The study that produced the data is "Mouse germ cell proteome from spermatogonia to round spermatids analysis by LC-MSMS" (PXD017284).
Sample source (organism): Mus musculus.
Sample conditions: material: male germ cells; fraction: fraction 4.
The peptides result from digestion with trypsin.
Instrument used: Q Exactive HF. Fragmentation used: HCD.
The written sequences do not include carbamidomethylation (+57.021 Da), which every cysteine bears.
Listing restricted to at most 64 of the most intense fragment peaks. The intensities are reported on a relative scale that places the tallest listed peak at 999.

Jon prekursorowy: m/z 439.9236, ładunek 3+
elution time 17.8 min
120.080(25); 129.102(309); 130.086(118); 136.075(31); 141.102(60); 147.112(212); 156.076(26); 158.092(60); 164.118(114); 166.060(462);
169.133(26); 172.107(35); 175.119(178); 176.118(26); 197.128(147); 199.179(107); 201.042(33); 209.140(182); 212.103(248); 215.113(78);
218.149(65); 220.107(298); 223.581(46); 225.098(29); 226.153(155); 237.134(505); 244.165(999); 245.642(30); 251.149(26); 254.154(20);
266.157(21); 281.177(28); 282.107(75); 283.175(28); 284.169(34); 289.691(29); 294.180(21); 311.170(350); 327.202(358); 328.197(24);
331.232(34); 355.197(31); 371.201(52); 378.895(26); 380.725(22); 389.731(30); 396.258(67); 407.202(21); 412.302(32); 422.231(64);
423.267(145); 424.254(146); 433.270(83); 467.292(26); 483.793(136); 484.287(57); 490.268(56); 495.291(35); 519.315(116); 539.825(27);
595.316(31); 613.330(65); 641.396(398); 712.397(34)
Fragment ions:
| m/z | ion |
|---|---|
| 147.112 | y1 +K |
| 284.169 | y2 +H |
| 371.201 | y3 +S |
| 484.287 | y4 +L |
| 613.330 | y5 +E |
| 712.397 | y6 +V |
| 254.154 | b4++ |
| 129.102 | y1-H2O |
| 130.086 | y1-NH3 |
| 595.316 | y5-H2O |
| 490.268 | b4-NH3 |
| 245.642 | b4-NH3++ |
Top candidate: KLHQVVELSHK
Conf.: 0.90
Alternative assignments: n/a
Modified residues: none; Formula: C59H100N18O16; Theoretical neutral mass: 1316.7565 Da; Precursor mass error: -5.7 ppm; Intensity explained: 14%; Bonds covered: 7 of 10; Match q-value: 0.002; Source protein: Mitotic checkpoint serine/threonine-protein kinase BUB1 (Bub1, O08901); Location: 298-308; Protein's organism: Mus musculus; Stretches of unproven order: K1-Q4